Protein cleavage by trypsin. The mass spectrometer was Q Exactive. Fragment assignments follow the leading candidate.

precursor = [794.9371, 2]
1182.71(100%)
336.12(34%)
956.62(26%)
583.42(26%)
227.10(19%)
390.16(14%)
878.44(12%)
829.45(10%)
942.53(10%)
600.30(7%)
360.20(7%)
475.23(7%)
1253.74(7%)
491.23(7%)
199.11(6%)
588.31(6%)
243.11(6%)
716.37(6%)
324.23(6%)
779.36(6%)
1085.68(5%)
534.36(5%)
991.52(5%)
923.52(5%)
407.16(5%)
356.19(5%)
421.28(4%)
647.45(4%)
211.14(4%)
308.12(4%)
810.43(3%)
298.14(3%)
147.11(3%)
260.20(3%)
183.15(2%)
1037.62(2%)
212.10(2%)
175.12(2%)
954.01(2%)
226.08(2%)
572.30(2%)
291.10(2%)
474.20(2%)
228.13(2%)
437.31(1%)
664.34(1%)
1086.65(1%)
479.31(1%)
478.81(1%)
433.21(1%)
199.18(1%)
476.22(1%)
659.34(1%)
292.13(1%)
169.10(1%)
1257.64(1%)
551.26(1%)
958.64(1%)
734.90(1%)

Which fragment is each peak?
y(1) +K 147.11
y(2) +I 260.20
y(5) +PLI 583.42
y(8) +YPL 956.62
y(8)^2 478.81
y(10) +PE 1182.71
y(11) +A 1253.74
b(3) +DGY 336.12
b(4) +A 407.16
a(3) 308.12
internal AP 169.10
internal PL-28 183.15
internal PE-28 199.11
internal PL 211.14
internal PE 227.10
internal GYA 292.13
internal APE 298.14
internal LPL 324.23
internal PEY 390.16
internal PLPL 421.28
internal LPLI 437.31
internal PLPLI 534.36
internal PLPLII 647.45
y(8)^2 M+1 479.31

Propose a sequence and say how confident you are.
DGYAPEYPLPLIIK
Est. probability: 99%

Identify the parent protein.
Desmocollin-1 (DSC1, Q08554), residues 218 to 231.

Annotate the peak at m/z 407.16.
m/z 407.16 = b(4); the first 4 residues (DGYA), charge 1+.

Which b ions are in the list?
b3 and b4.